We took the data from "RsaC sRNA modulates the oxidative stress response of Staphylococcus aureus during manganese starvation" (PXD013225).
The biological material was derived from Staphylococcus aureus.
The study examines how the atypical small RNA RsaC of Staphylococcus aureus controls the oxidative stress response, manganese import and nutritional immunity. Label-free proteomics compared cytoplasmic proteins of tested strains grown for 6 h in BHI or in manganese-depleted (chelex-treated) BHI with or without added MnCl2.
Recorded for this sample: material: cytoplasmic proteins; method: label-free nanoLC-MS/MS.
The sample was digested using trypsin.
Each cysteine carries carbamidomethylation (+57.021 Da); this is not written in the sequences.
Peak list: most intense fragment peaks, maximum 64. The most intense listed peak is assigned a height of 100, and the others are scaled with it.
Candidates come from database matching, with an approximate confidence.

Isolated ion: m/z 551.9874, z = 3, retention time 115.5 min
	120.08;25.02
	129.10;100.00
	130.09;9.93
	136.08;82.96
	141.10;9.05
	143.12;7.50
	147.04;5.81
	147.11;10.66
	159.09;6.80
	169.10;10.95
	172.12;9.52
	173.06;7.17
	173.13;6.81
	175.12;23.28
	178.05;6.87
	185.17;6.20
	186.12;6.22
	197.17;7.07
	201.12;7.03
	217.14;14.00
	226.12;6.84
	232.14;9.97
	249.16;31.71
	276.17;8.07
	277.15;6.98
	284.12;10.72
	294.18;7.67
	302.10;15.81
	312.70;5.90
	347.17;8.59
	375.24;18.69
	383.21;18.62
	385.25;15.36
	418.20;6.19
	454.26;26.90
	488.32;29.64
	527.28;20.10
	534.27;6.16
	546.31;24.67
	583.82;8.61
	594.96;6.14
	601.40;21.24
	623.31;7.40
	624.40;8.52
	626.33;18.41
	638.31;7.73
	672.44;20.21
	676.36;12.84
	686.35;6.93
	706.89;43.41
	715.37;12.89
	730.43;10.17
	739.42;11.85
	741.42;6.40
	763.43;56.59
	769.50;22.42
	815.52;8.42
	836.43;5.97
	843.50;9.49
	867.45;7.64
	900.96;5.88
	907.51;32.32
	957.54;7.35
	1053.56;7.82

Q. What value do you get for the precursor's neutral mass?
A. Result 1652.940 Da; calc: (m/z − 1.00728) × 3.

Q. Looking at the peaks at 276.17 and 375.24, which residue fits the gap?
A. Difference 99.07, in line with valine (V) (residue mass 99.07).

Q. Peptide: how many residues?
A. 14 residues in total.

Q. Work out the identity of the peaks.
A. y1 175.12 | y2 276.17 | y3 375.24 | y7^2 385.25 | y4 488.32 | b9^2 527.28 | p-17^3 546.31 | b10^2 583.82 | y5 601.40 | y6 672.44 | y12^2 706.89 | y13^2 763.43 | y7 769.50 | b7-18 867.45

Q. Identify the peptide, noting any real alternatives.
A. KLCRPETPAIIVTR
P(correct): 99%
Competing matches: n/a

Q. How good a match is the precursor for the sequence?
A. Calculated m/z: 551.9871; error: +0.5 ppm.

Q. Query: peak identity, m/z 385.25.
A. m/z 385.25 is due to y7^2, that is, the last 7 residues (PAIIVTR), charge 2+.